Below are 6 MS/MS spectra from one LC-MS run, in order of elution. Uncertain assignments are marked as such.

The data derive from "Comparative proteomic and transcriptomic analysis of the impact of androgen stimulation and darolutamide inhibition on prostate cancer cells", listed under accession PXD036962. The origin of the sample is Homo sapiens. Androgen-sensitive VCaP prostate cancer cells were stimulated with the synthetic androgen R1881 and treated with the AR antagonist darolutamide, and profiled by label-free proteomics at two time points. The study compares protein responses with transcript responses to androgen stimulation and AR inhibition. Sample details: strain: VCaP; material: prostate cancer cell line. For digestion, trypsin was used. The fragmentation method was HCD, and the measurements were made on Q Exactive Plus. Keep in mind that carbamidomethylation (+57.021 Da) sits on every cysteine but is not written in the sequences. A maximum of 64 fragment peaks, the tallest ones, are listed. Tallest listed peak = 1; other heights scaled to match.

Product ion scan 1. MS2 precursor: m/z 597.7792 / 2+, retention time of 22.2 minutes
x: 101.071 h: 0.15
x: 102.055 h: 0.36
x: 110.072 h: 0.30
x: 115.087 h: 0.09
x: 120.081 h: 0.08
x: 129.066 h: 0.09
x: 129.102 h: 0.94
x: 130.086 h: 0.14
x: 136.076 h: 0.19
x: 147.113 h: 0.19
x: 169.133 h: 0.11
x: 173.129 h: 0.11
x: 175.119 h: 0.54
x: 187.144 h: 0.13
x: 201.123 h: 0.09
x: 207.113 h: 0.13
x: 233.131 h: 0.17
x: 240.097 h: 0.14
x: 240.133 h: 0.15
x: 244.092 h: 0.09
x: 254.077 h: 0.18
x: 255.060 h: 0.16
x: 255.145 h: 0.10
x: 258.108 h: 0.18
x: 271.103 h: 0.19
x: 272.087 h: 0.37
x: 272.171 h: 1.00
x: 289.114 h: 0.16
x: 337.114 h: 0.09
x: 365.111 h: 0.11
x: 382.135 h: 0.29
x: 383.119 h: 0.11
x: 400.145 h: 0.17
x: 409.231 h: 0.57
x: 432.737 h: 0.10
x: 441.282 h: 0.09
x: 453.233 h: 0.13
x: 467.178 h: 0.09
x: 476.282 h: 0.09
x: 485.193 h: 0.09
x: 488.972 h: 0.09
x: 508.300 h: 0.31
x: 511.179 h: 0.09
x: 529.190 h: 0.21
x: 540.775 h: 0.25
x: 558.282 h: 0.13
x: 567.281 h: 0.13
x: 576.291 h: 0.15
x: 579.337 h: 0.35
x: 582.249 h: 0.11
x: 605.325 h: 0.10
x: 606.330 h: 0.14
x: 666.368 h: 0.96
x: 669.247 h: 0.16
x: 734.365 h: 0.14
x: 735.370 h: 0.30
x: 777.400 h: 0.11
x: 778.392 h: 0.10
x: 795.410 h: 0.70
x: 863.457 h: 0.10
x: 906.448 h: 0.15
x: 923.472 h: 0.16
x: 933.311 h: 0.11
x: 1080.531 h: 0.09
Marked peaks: Q immonium (101.07); E immonium (102.06); H immonium (110.07); y1 (175.12); internal EQ-H2O (240.10); a2 (244.09); b2-H2O (254.08); b2-NH3 (255.06); y2-NH3 (255.15); internal EQ (258.11); b2 (272.09); y2 (272.17); b3-H2O (382.14); b3-NH3 (383.12); b3 (400.15); y3 (409.23); y8-H2O(2+) (453.23); y4 (508.30); b4-H2O (511.18); b4 (529.19); y5 (579.34); y6 (666.37); b6-H2O (669.25); y7-H2O (777.40); y7-NH3 (778.39); y7 (795.41); y8-NH3 (906.45); y8 (923.47)
Sequences that fit:
- (fo)-NEQESAVHPR (prob. 80%)

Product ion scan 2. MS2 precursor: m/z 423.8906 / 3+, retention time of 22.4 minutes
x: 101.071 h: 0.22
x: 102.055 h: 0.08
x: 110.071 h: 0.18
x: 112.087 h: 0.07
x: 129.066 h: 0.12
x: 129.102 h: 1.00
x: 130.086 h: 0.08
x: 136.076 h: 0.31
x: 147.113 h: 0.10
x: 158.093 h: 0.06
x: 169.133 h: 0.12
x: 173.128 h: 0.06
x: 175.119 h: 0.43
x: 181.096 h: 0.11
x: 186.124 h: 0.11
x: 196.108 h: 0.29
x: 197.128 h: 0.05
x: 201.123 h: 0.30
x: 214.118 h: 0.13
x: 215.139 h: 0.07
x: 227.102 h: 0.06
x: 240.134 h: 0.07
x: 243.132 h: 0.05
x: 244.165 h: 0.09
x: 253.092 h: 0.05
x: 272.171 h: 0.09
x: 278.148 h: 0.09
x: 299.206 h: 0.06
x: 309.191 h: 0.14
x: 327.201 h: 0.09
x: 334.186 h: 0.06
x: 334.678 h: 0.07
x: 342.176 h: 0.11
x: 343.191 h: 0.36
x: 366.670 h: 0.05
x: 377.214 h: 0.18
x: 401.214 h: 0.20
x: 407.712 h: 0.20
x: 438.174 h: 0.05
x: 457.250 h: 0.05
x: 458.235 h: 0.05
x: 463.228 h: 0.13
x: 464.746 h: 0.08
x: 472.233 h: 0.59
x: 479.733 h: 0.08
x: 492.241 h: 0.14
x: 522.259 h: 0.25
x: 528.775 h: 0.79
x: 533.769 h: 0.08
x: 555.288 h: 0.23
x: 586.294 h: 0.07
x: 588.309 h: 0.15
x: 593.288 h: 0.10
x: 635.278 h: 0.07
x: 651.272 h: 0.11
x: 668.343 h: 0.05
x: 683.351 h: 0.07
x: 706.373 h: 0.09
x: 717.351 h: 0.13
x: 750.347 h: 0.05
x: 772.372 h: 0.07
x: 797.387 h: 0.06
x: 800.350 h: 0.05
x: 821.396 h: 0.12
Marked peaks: Q immonium (101.07); E immonium (102.06); R-NH3 immonium (112.09); y1-NH3 (158.09); y1 (175.12); a2 (186.12); b2-H2O (196.11); b2 (214.12); a3 (299.21); b3-H2O (309.19); b3 (327.20); y5-H2O(2+) (334.19); y5-NH3(2+) (334.68); y5(2+) (343.19); y3 (401.21); y6(2+) (407.71); y7-H2O(2+) (463.23); y7(2+) (472.23); y8(2+) (528.78); y5-NH3 (668.34); y6-NH3 (797.39)
Sequences that fit:
- (fo)-GKLEEQRPER (prob. 80%)

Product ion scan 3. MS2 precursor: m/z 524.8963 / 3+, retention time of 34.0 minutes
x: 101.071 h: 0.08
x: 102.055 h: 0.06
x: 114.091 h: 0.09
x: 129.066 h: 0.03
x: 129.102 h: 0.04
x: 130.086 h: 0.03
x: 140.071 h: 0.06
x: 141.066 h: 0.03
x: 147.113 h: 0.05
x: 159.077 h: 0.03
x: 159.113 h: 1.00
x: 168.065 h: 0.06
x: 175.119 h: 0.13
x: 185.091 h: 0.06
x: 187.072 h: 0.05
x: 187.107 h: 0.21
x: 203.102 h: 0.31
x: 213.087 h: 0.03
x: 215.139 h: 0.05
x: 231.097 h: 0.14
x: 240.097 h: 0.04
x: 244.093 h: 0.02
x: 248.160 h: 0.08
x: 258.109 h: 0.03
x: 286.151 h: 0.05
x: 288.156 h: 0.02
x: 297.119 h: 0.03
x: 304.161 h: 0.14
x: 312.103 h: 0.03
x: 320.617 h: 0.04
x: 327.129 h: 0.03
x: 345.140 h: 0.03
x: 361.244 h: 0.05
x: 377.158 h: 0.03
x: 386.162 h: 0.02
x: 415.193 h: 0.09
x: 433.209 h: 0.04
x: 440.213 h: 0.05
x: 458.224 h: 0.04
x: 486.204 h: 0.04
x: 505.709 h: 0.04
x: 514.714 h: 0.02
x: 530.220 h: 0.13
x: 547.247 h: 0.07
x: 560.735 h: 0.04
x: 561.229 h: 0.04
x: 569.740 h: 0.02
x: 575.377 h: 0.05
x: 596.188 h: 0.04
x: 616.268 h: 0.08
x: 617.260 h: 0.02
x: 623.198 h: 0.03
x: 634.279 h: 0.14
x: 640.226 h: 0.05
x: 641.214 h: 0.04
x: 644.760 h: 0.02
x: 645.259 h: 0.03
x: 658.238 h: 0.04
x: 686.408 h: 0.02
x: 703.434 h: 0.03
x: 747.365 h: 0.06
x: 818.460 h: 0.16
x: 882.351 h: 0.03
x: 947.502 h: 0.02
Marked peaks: Q immonium (101.07); E immonium (102.06); internal GA (129.07); a2 (159.11); y1 (175.12); b2 (187.11); internal TE-CO (203.10); internal TE-H2O (213.09); internal TE (231.10); internal EQ-H2O (240.10); internal NE (244.09); internal EQ (258.11); y2-H2O (286.15); b3 (288.16); y2 (304.16); y3-H2O (415.19); internal VTEQ (458.22); y8(2+) (486.20); y9-H2O(2+) (505.71); y9(2+) (514.71); y4-NH3 (530.22); y4 (547.25); y10-H2O(2+) (569.74); y5-H2O (616.27); y5 (634.28); y6 (747.37); y7-H2O (882.35)
Sequences that fit:
- SVTEQGAELSNEER, carrying an aluminium ion in place of three protons (+23.958 Da) at an undetermined site (prob. 90%)
Protein: 14-3-3 protein zeta/delta (YWHAZ, P63104)
Organism: Homo sapiens

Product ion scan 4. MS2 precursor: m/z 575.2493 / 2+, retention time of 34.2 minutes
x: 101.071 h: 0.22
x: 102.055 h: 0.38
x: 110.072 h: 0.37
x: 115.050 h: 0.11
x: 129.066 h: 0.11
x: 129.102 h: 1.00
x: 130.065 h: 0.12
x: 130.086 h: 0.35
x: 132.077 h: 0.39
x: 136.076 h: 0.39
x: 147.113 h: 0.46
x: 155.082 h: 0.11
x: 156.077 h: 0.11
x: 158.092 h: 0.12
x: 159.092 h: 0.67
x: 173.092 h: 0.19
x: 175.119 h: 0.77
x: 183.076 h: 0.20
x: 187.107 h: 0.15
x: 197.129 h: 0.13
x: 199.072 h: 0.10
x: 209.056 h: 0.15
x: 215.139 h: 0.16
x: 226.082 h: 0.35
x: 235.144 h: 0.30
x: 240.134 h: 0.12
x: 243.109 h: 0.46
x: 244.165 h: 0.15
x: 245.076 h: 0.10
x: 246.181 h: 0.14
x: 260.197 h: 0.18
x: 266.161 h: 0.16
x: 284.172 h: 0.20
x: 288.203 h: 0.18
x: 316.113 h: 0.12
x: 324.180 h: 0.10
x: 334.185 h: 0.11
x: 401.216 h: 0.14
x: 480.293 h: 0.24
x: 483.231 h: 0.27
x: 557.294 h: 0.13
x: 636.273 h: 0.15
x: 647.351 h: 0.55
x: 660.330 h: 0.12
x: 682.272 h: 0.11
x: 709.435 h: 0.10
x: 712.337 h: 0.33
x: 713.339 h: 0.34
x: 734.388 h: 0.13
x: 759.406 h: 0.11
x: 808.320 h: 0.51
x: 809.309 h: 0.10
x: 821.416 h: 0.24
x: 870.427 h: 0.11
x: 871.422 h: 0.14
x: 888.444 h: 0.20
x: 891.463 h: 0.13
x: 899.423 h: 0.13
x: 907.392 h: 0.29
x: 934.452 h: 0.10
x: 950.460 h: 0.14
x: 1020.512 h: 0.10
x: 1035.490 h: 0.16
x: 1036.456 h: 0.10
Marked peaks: Q immonium (101.07); E immonium (102.06); y1-NH3 (158.09); W immonium (159.09); y1 (175.12); b2-NH3 (226.08); b2 (243.11); y4 (636.27); y6 (808.32); y7 (907.39)
Sequences that fit:
- NQVGDENW(diox)R (prob. 85%)
Protein: Transportin-1 (TNPO1, Q92973)
Organism: Homo sapiens
Order taken from the database: N1-Q2, G4-D5, E6-W8

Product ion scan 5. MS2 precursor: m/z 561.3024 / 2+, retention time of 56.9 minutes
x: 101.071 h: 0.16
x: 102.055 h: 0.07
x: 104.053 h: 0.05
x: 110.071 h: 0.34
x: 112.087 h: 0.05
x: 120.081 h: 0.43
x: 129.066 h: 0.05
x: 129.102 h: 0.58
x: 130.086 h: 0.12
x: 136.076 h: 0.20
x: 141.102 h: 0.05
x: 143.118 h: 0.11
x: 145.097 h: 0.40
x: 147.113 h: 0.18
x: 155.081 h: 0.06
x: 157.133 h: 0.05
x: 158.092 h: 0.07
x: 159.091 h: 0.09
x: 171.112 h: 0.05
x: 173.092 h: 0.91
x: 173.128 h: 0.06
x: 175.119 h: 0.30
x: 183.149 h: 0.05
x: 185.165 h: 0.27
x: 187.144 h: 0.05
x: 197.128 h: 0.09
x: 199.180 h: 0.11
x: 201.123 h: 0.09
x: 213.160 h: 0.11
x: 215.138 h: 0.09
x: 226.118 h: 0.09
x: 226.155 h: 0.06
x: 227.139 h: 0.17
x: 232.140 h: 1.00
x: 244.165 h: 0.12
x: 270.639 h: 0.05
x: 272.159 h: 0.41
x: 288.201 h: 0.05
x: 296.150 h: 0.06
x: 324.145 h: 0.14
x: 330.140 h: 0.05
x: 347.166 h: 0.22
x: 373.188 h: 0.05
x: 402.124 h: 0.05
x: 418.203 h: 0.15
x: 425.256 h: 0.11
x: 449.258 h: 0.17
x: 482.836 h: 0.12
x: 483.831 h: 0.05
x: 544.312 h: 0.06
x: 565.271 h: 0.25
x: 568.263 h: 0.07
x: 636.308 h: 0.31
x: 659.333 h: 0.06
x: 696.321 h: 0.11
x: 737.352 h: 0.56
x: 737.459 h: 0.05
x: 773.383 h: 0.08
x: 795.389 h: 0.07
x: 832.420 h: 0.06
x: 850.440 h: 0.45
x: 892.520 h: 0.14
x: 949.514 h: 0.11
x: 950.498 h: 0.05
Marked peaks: R-NH3 immonium (112.09); F immonium (120.08); internal AV-CO (143.12); a2 (145.10); b2-H2O (155.08); y1-NH3 (158.09); internal AV (171.11); b2 (173.09); y1 (175.12); internal VL-CO (185.17); internal LT-CO (187.14); internal LT-H2O (197.13); internal VL (213.16); internal LT (215.14); y2 (232.14); a3 (244.17); b3 (272.16); y3-NH3 (330.14); y3 (347.17); y4 (418.20); y5 (565.27); y6 (636.31); y7 (737.35); y8 (850.44); y9 (949.51)
Sequences that fit:
- TAVLTAFAN(deam)GR (prob. 99%)
Order taken from the database: T1-A2

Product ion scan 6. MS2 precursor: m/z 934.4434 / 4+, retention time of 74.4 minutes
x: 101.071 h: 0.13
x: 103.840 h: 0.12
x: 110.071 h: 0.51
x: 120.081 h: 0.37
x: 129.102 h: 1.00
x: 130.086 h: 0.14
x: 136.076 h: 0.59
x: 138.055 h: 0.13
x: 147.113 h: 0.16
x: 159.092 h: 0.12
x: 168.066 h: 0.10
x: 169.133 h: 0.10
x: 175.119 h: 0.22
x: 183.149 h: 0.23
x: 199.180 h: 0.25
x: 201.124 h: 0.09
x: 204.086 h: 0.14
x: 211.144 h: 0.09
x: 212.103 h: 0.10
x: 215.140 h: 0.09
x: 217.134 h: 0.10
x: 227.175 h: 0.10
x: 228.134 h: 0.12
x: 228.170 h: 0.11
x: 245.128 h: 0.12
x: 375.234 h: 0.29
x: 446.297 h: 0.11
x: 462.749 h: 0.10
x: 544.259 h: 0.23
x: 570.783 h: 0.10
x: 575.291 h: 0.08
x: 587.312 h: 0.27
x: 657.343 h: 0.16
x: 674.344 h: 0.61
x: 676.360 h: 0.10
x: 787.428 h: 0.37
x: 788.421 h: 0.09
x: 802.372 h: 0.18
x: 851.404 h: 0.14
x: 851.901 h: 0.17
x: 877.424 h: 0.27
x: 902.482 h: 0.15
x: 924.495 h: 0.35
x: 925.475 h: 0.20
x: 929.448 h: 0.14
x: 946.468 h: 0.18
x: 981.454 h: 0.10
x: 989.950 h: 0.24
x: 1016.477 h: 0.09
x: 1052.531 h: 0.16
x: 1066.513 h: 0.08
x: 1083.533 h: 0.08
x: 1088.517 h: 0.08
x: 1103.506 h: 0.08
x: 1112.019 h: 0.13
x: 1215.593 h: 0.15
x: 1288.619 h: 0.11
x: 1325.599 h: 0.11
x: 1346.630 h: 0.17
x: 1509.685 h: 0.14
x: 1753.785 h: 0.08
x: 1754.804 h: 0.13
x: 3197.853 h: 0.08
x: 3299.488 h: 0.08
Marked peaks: Q immonium (101.07); H immonium (110.07); F immonium (120.08); Y immonium (136.08); y1 (175.12); internal LS (201.12); b2-NH3 (211.14); internal NP (212.10); b2 (228.17); y2-NH3 (245.13); y3 (375.23); y8(2+) (462.75); b11(2+) (570.78); y5 (587.31); y6 (674.34); y7 (787.43); b16(2+) (851.40); b16(2+) isotope (851.90); y14(2+) (877.42); y8 (924.50); precursor-NH3(4+) (929.45); b9 (946.47); b18-NH3(2+) (981.45); b18(2+) (989.95); y9 (1052.53); b10-NH3 (1066.51); b10 (1083.53); b20-NH3(2+) (1103.51); b20(2+) (1112.02); y10 (1215.59); y11 (1346.63); y12 (1509.69)
Sequences that fit:
- KVELSSSSQHGPSYDVYNPFYMYQHISPDLSR isolated at M+3 (prob. 85%)
- KVELSSSSQHGPSYDVYN(deam)PFYMYQHISPDLSR isolated at M+2 (prob. 10%)
The 1 Da shift has two readings: isotope or deamidation.
Protein: Tandem C2 domains nuclear protein (TC2N, Q8N9U0)
Organism: Homo sapiens
Order taken from the database: K1-V2, E3-Q9, P12-V16, Y17-N18, P19-F20, P28-D29, L30-S31